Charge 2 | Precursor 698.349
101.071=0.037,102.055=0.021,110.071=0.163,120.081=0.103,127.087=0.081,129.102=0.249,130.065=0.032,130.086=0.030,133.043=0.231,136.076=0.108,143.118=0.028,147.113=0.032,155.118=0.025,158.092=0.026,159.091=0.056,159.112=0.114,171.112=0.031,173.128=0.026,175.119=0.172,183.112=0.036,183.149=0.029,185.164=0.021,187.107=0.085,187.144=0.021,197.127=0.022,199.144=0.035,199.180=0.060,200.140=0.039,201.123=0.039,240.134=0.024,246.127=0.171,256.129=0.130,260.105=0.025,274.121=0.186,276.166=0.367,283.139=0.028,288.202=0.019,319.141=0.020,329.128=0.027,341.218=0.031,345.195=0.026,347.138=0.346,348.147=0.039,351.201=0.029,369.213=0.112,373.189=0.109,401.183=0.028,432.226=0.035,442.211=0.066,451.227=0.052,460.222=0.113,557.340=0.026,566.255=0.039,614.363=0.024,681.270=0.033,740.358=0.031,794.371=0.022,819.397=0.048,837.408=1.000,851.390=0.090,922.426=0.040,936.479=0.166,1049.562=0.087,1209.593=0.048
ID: SVC(+57.02)LVPSYVDTR
Estimated probability: 99%
Other contenders: -
Modified residues: carbamidomethylation on C3
Cleavages seen: 7 of 11
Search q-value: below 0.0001
From protein: Uncharacterized protein (DPMN_023157, A0A9D4RAG9)
Residues: 135-146
Measured neutral mass: 1394.683 Da
Annotated peaks:
- 133.043: immonium C(cam)
- 136.076: immonium Y
- 158.092: y1-NH3
- 159.112: a2
- 175.119: y1
- 187.107: b2
- 197.127: int VP
- 246.127: int C(+57.02)L-CO
- 260.105: int VC(+57.02)
- 274.121: int C(+57.02)L
- 276.166: y2
- 319.141: a3
- 329.128: b3-H2O
- 347.138: b3
- 373.189: int VC(+57.02)L
- 432.226: a4
- 442.211: b4-H2O
- 460.222: b4
- 740.358: y6
- 819.397: y7-H2O
- 837.408: y7
- 936.479: y8
- 1049.562: y9
- 1209.593: y10

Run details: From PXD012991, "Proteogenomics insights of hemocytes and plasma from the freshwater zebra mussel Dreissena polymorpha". The sample was obtained from Dreissena polymorpha. Digested with trypsin. Acquisition was done on Q Exactive.